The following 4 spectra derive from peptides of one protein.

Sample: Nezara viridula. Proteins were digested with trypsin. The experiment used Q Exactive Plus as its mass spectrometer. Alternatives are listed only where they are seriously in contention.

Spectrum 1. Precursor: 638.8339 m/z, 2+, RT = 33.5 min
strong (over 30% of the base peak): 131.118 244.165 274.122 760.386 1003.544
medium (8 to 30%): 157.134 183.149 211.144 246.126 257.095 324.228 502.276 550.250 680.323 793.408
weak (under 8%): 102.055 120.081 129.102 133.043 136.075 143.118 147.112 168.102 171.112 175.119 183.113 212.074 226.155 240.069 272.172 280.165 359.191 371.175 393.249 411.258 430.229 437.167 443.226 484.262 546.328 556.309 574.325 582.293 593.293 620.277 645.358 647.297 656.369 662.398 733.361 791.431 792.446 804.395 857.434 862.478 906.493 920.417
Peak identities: 147.112 -> y1, 244.165 -> y2, 359.191 -> y3, 430.229 -> y4, 593.293 -> y5, 680.323 -> y6, 793.408 -> y7, 906.493 -> y8, 1003.544 -> y9, 502.276 -> y9²⁺, 582.293 -> y10²⁺, 274.122 -> b2, 371.175 -> b3, 484.262 -> b4, 129.102 -> y1-H2O, 226.155 -> y2-H2O, 246.126 -> a2, 183.149 -> int PI-CO, 211.144 -> int PI, 324.228 -> int PII, 411.258 -> int PIIS, 437.167 -> int SYAD, 574.325 -> int PIISY, 645.358 -> int PIISYA, 133.043 -> imm. C(cam), 136.075 -> imm. Y
Assignment: LC[Carbamidomethyl]PIISYADPK, probability 99%

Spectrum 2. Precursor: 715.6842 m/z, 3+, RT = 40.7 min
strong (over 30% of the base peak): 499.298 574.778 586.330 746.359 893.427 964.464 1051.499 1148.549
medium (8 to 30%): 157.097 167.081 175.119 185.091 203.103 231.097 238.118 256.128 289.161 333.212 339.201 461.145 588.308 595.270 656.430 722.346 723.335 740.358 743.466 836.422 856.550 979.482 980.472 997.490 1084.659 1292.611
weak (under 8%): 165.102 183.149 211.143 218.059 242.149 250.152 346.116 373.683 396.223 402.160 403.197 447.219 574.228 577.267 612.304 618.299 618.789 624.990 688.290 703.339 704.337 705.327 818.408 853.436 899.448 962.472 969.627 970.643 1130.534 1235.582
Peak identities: 175.119 -> y1, 289.161 -> y2, 499.298 -> y4, 250.152 -> y4²⁺, 586.330 -> y5, 746.359 -> y6, 373.683 -> y6²⁺, 893.427 -> y7, 447.219 -> y7²⁺, 964.464 -> y8, 1051.499 -> y9, 1148.549 -> y10, 574.778 -> y10²⁺, 1235.582 -> y11, 618.299 -> y11²⁺, 1292.611 -> y12, 231.097 -> b2, 402.160 -> b4, 612.304 -> b6, 740.358 -> b7, 853.436 -> b8, 997.490 -> b10, 1130.534 -> y10-H2O, 595.270 -> b6-NH3, 722.346 -> b7-H2O, 723.335 -> b7-NH3, 979.482 -> b10-H2O, 980.472 -> b10-NH3, 203.103 -> a2, 157.097 -> int SP-CO, 167.081 -> int SP-H2O, 183.149 -> int PL-CO, 185.091 -> int SP, 211.143 -> int PL, 238.118 -> int PSA-H2O, 242.149 -> int LQ, 256.128 -> int PSA, 339.201 -> int PLQ, 396.223 -> int GPLQ, 403.197 -> int PSAF
Assignment: TENGPLQLGSPSAFC[Carbamidomethyl]SPINR, probability 99%

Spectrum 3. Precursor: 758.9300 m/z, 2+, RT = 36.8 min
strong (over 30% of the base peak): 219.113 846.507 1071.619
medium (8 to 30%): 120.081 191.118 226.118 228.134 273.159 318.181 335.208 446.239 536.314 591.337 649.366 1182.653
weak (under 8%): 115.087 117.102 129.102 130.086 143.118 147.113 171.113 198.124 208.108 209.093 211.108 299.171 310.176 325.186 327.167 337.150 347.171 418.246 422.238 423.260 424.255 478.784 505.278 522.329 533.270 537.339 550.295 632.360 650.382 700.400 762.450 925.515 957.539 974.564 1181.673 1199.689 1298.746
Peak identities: 147.113 -> y1, 310.176 -> y2, 423.260 -> y3, 522.329 -> y4, 650.382 -> y5, 846.507 -> y7, 974.564 -> y8, 1071.619 -> y9, 536.314 -> y9²⁺, 1298.746 -> y11, 219.113 -> b2, 318.181 -> b3, 446.239 -> b4, 129.102 -> y1-H2O, 130.086 -> y1-NH3, 957.539 -> y8-NH3, 1182.653 -> y10-NH3, 191.118 -> a2, 418.246 -> a4, 143.118 -> int AV-CO, 171.113 -> int AV, 198.124 -> int QP-CO, 226.118 -> int QP, 228.134 -> int VQ, 299.171 -> int AVQ, 325.186 -> int VQP, 422.238 -> int PQPV, 424.255 -> int PVQV, 537.339 -> int PVQVL, 550.295 -> int PQPVQ, 649.366 -> int PQPVQV, 700.400 -> int PVQVLY, 120.081 -> imm. F
Assignment: FAVQPQPVQVLYK, probability 99%

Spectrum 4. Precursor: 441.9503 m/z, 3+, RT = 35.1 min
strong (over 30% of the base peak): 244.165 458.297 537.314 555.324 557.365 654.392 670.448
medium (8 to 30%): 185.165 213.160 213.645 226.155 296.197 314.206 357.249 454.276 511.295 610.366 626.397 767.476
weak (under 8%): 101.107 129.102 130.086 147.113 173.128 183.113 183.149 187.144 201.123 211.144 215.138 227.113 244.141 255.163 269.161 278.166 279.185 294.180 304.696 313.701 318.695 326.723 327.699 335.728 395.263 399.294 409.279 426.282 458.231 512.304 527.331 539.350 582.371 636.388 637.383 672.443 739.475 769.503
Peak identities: 147.113 -> y1, 244.165 -> y2, 357.249 -> y3, 458.297 -> y4, 557.365 -> y5, 279.185 -> y5²⁺, 670.448 -> y6, 335.728 -> y6²⁺, 244.141 -> b2, 454.276 -> b4, 555.324 -> b5, 278.166 -> b5²⁺, 654.392 -> b6, 327.699 -> b6²⁺, 767.476 -> b7, 129.102 -> y1-H2O, 130.086 -> y1-NH3, 226.155 -> y2-H2O, 539.350 -> y5-H2O, 326.723 -> y6-H2O²⁺, 227.113 -> b2-NH3, 537.314 -> b5-H2O, 269.161 -> b5-H2O²⁺, 636.388 -> b6-H2O, 318.695 -> b6-H2O²⁺, 426.282 -> a4, 527.331 -> a5, 626.397 -> a6, 173.128 -> int TV-CO, 183.113 -> int TV-H2O, 183.149 -> int PL-CO, 185.165 -> int VI-CO, 187.144 -> int LT-CO, 201.123 -> int TV, 211.144 -> int PL, 213.160 -> int VI, 215.138 -> int LT, 296.197 -> int LTV-H2O, 314.206 -> int LTV, 101.107 -> imm. K
Assignment: SRPLTVIVTLPK, probability 99%

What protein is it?
SUEL-type lectin domain-containing protein (NEZAVI_LOCUS14679, A0A9P0HSF6).

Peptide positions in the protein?
SRPLTVIVTLPK (1009-1020), LCPIISYADPK (1109-1119), FAVQPQPVQVLYK (1149-1161), TENGPLQLGSPSAFCSPINR (1162-1181).

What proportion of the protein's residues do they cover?
A total of 56 of 1187 residues (5%).